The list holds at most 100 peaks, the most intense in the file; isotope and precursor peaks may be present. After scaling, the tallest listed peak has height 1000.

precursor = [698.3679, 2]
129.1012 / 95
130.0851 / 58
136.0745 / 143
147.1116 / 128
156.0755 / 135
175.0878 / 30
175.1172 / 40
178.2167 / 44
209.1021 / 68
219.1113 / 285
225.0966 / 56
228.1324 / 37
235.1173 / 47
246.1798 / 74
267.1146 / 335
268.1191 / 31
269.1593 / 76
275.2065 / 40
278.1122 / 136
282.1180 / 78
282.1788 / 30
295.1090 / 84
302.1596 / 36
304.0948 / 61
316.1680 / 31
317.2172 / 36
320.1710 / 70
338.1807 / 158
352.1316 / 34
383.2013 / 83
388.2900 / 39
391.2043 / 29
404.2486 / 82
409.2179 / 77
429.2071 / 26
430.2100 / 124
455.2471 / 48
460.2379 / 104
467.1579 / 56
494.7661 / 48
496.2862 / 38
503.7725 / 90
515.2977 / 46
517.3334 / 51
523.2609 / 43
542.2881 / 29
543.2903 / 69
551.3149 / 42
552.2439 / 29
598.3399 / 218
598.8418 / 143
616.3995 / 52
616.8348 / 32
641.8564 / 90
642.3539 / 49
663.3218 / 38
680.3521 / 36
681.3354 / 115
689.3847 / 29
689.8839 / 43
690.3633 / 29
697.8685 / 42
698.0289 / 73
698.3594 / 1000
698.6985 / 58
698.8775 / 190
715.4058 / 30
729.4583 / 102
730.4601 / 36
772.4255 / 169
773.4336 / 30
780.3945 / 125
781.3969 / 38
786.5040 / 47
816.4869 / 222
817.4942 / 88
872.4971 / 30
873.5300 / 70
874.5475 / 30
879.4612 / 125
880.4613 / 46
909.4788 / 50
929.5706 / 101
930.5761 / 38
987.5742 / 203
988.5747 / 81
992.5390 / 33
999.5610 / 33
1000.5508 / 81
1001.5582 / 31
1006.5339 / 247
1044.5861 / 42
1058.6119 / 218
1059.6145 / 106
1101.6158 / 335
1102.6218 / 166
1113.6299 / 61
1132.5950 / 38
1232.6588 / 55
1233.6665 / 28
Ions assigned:
129.1012,y1-H2O
130.0851,y1-NH3
136.0745,immonium Y
147.1116,y1
267.1146,a2
268.1191,a2 M+1
275.2065,y2
295.1090,b2
304.0948,internal MGD
352.1316,b3
388.2900,y3
467.1579,b4
551.3149,y11^2+
616.8348,y12^2+
729.4583,y7
730.4601,y7 M+1
816.4869,y8
817.4942,y8 M+1
929.5706,y9
930.5761,y9 M+1
1044.5861,y10
1101.6158,y11
1102.6218,y11 M+1
1232.6588,y12
1233.6665,y12 M+1
Peptide call: YMGDLSGGQVLKK 99%
Modifications: none
Theoretical neutral mass: 1394.7228 Da
Error: -1.1 ppm
Share of listed intensity explained: 27%
Protein: Heme oxygenase 2 (HMOX2, P30519)
Species: Homo sapiens
Observed mass: 1394.721 Da
Further peaks fit a co-eluting peptide: LSHANSAVVLSAVK, 2+, precursor 698.40. Ions: y2 246.1798, y3 317.2172, b3 338.1807, y4 404.2486, b4 409.2179, y5 517.3334, b5 523.2609, y6 616.3995, b8 780.3945, y8 786.5040, y9 873.5300, b9 879.4612, y10 987.5742, y11 1058.6119

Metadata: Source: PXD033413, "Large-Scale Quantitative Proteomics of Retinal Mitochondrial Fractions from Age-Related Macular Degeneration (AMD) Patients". organism=Homo sapiens. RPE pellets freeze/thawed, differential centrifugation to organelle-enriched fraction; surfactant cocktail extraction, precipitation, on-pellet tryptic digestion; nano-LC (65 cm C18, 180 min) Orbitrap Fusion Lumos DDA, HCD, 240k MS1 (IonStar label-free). Sample details: material: retinal pigment epithelium, organelle-enriched fraction; clinical group: early AMD (Minnesota Grading System stage 2). The peptides come from proteins digested with trypsin. Data acquired on Orbitrap Fusion Lumos.